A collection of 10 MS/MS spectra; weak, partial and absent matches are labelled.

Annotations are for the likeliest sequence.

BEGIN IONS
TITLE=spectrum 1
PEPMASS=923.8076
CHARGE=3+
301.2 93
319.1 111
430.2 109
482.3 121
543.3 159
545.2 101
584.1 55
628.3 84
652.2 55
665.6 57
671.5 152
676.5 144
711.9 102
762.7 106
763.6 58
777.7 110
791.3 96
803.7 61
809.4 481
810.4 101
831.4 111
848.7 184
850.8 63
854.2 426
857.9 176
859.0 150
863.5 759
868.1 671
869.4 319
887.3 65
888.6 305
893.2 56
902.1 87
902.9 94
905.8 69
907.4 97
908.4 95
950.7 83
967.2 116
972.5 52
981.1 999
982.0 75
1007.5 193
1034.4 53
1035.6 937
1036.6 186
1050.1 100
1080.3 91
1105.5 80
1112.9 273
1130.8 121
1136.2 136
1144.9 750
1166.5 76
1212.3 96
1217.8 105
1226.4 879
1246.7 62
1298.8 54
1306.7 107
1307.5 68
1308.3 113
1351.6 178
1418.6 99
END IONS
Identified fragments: 319.1 [y2 +HY], 482.3 [y3 +Y], 809.4 [y6 +PTE], 1166.5 [y7 +K[TMT6plex]], 584.1 [y7^2], 1351.6 [y9 +GQ], 676.5 [y9^2], 711.9 [y10^2 +A], 762.7 [y11^2 +T], 868.1 [y13^2 +PN], 628.3 [y14^3 +F], 1050.1 [y16^2 +C[Carbamidomethyl]G], 430.2 [b2 +[TMT6plex]-SL], 543.3 [b3 +L], 671.5 [b4 +Q], 831.4 [b5 +C[Carbamidomethyl]], 888.6 [b6 +G], 1035.6 [b7 +F], 1246.7 [b9 +PN], 1418.6 [b11 +TA], 981.1 [b14^2 +GQK[TMT6plex]], 1080.3 [b16^2 +PT], 1144.9 [b17^2 +E], 1226.4 [b18^2 +Y], 863.5 [b19^3 +H], 301.2 [y2-H2O], 791.3 [y6-H2O], 665.6 [b10-H2O^2], 1007.5 [a7], 810.4 [y6 13C], 1036.6 [b7 13C]
Potential peptides:
1) [TMT6plex]-SLLQC[Carbamidomethyl]GFPNTAGQK[TMT6plex]PTEYHY - near certain, 99%

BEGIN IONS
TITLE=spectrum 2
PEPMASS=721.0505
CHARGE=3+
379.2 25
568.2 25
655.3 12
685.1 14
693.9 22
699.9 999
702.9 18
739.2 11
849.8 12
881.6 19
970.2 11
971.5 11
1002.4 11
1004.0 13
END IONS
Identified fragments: nothing assigned
Potential peptides: unidentified

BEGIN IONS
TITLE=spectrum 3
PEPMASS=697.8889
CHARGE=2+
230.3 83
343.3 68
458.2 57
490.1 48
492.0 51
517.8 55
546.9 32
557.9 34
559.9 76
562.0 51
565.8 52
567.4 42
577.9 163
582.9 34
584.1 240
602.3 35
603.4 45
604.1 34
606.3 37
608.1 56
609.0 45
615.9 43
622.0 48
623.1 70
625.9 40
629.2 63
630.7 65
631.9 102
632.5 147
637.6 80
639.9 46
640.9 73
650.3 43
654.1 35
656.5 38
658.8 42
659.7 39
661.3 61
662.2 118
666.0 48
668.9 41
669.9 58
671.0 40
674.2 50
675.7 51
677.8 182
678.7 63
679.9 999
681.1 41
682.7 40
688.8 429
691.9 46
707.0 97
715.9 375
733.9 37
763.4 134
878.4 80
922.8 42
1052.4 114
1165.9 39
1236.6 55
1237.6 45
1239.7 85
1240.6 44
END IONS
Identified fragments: nothing assigned
Potential peptides: no reliable match

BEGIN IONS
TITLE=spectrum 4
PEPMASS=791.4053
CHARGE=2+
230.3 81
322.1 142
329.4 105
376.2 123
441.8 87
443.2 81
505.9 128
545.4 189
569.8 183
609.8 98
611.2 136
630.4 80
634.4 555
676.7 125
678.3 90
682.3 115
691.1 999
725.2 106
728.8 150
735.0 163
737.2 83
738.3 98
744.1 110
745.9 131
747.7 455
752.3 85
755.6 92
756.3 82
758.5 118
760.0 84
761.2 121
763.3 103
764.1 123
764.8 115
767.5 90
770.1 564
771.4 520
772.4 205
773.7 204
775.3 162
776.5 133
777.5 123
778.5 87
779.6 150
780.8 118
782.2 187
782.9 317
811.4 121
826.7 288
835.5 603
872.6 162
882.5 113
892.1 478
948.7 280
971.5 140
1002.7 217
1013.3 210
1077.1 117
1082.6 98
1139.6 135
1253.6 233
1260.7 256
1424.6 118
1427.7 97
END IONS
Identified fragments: nothing assigned
Potential peptides: unidentified

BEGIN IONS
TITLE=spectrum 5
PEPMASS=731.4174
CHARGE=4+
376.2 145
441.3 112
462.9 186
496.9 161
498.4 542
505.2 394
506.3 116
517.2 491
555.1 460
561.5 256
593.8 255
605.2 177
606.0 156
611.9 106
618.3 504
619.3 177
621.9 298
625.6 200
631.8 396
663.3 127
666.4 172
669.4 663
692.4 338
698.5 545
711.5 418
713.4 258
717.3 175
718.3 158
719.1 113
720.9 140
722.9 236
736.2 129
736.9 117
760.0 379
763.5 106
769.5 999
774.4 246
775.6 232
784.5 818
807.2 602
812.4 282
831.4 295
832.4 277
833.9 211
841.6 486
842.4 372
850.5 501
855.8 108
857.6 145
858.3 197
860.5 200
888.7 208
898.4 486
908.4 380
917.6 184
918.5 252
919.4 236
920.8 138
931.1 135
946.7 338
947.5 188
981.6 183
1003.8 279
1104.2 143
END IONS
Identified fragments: 505.2 [y4], 618.3 [y5 +I], 717.3 [y6 +V], 774.4 [y7 +G], 831.4 [y8 +G], 918.5 [y9 +S], 857.6 [y14^2], 908.4 [y15^2 +T], 462.9 [b6^2], 498.4 [b7^2 +A], 555.1 [b8^2 +L], 841.6 [b11^2 +TK[TMT6plex]D], 946.7 [b13^2 +PI], 669.4 [b14^3 +L], 506.3 [y4 13C], 619.3 [y5 13C]
Potential peptides:
1) [TMT6plex]-HIISEDALTK[TMT6plex]DPILSGGVIC[Carbamidomethyl]LGR - near certain, 99%

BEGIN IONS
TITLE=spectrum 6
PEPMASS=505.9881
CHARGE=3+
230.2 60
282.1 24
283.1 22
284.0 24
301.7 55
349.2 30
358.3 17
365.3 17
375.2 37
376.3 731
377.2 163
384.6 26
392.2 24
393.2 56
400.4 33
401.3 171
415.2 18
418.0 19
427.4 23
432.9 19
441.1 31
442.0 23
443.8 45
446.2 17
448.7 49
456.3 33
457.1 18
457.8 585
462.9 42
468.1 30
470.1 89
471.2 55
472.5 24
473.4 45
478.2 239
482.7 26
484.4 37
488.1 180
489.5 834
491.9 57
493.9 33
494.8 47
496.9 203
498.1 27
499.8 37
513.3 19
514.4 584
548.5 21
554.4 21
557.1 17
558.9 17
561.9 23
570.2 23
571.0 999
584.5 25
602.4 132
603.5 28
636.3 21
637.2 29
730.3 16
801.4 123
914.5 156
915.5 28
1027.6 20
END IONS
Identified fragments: 376.3 [y1 +K[TMT6plex]], 489.5 [y2 +L], 602.4 [y3 +L], 393.2 [b4^2], 914.5 [b5 +E], 457.8 [b5^2], 1027.6 [b6 +L], 514.4 [b6^2], 571.0 [b7^2 +L], 377.2 [y1 13C], 603.5 [y3 13C]
Potential peptides:
1) [TMT6plex]-EK[GG]ALELLK[TMT6plex] - very likely, 95%

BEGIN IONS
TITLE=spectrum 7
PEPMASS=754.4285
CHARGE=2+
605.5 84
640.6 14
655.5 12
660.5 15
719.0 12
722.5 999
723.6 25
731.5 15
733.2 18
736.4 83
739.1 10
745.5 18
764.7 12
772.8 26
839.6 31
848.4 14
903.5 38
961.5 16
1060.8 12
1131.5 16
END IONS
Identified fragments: nothing assigned
Potential peptides: no reliable match

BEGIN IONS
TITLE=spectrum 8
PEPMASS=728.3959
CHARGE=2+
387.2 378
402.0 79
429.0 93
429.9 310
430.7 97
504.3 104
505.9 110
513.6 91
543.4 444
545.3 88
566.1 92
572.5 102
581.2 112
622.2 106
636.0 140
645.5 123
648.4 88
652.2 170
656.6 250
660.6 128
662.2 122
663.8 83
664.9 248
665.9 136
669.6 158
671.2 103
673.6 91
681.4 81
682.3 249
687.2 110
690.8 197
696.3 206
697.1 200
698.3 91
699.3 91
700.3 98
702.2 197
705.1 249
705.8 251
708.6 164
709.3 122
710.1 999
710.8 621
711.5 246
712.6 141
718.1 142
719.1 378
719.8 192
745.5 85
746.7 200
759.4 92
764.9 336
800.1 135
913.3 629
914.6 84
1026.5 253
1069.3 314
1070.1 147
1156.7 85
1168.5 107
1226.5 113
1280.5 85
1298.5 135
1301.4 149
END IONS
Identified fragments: 387.2 [y3 +VLR], 913.3 [y8], 1026.5 [y9 +L], 429.9 [b2 +[TMT6plex]-AE], 543.4 [b3 +L], 1069.3 [b8], 1168.5 [b9 +V], 622.2 [b4-H2O], 402.0 [a2], 719.1 [precursor-H2O^2], 1070.1 [b8 13C]
Potential peptides:
1) [TMT6plex]-AELPC[Carbamidomethyl]PGDVLR - very likely, 95%

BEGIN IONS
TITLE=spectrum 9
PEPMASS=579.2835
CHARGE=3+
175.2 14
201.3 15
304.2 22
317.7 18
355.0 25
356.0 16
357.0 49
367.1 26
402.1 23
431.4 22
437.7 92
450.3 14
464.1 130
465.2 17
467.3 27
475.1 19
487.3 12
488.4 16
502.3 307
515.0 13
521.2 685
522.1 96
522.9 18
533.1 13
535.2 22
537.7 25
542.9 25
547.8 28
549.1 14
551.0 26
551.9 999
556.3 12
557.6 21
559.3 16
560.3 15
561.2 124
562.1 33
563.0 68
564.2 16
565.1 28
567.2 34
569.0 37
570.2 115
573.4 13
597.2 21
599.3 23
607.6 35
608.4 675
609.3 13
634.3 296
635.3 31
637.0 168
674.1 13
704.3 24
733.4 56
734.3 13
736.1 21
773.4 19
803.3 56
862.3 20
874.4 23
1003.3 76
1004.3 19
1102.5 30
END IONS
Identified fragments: 304.2 [y2 +ER], 464.1 [y3 +C[Carbamidomethyl]], 521.2 [y4 +G], 634.3 [y5 +I], 733.4 [y6 +V], 367.1 [y6^2], 862.3 [y7 +E], 467.3 [y8^2 +A], 704.3 [b4], 803.3 [b5 +V], 874.4 [b6 +A], 437.7 [b6^2], 1003.3 [b7 +E], 502.3 [b7^2], 1102.5 [b8 +V], 551.9 [b8^2], 608.4 [b9^2 +I], 542.9 [b8-H2O^2], 599.3 [b9-H2O^2], 637.0 [b10^2 or y11-H2O^2], 465.2 [y3 13C], 522.1 [y4 13C], 635.3 [y5 13C], 734.3 [y6 13C], 1004.3 [b7 13C]
Potential peptides:
1) [TMT6plex]-TDEEVAEVIGC[Carbamidomethyl]ER - near certain, 99%

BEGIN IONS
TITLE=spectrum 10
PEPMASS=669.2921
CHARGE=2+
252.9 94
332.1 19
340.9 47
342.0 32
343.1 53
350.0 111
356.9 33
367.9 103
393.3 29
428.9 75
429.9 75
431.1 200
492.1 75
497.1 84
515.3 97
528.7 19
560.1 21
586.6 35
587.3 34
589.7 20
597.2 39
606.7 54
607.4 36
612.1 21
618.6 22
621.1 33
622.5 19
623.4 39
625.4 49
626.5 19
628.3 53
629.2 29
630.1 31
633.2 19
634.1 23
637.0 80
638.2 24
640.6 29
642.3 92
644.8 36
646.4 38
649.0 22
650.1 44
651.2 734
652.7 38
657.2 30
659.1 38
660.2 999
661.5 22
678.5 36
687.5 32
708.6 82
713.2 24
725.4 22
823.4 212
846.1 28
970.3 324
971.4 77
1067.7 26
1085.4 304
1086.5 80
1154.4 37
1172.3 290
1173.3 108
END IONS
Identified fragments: 252.9 [y2 +SM[Oxidation]], 367.9 [y3 +D], 515.3 [y4 +F], 630.1 [y5 +D], 846.1 [y7 +DT], 393.3 [b1 +[TMT6plex]-Y], 492.1 [b2 +V], 823.4 [b5 +DTD], 970.3 [b6 +F], 1085.4 [b7 +D], 1172.3 [b8 +S], 350.0 [y3-H2O], 497.1 [y4-H2O], 612.1 [y5-H2O], 713.2 [y6-H2O], 1154.4 [b8-H2O], 660.2 [precursor-H2O^2], 971.4 [b6 13C], 1086.5 [b7 13C], 1173.3 [b8 13C]
Potential peptides:
1) [TMT6plex]-YVDTDFDSM[Oxidation] - near certain, 99%

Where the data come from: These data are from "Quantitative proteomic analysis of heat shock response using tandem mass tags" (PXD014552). The sample derives from Saccharomyces cerevisiae. Fragment m/z values are accurate only to about 0.5.